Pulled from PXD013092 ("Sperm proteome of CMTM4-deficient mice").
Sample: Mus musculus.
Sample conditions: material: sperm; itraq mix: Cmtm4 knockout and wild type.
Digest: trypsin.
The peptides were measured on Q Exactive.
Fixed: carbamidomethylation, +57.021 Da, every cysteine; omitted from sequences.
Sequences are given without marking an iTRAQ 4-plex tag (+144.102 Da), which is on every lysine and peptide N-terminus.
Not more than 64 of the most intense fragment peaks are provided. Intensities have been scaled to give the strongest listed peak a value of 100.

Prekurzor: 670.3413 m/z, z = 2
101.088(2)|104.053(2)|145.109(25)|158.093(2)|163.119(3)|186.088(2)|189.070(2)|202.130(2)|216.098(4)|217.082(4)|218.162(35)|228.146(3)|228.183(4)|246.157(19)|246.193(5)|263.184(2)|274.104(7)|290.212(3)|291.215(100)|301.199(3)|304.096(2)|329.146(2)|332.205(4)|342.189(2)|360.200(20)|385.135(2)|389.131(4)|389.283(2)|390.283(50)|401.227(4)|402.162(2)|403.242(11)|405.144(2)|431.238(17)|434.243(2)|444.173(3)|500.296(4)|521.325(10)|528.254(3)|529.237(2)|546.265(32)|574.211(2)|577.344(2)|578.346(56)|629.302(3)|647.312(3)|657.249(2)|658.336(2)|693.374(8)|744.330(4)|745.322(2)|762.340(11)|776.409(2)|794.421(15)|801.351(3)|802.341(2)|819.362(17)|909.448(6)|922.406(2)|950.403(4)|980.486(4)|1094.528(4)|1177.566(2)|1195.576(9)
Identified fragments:
291.215 y1+
390.283 y2+
521.325 y3+
578.346 y4+
693.374 y5+
794.421 y6+
909.448 y7+
980.486 y8+
1094.528 y9+
246.157 b1+
360.200 b2+
431.238 b3+
546.265 b4+
647.312 b5+
762.340 b6+
819.362 b7+
950.403 b8+
776.409 y6-H2O+
342.189 b2-H2O+
528.254 b4-H2O+
529.237 b4-NH3+
629.302 b5-H2O+
744.330 b6-H2O+
801.351 b7-H2O+
802.341 b7-NH3+
218.162 a1+
332.205 a2+
403.242 a3+
922.406 a8+
158.093 int NA-CO
186.088 int NA
189.070 int GM
217.082 int DT
274.104 int TDG
304.096 int DGM
389.131 int DTDG
402.162 int NADT
405.144 int TDGM
104.053 M immonium
145.109 whole tag
Proposed peptide: TNADTDGMVK
Confidence: very high, 99%
Not ruled out: n/a
Modified residues: only the fixed ones | Elemental formula: C49[13C]6H94N14[15N]2O20S | Calculated monoisotopic mass: 1338.6693 Da | Organism: Mus musculus | Observed mass: 1338.668 Da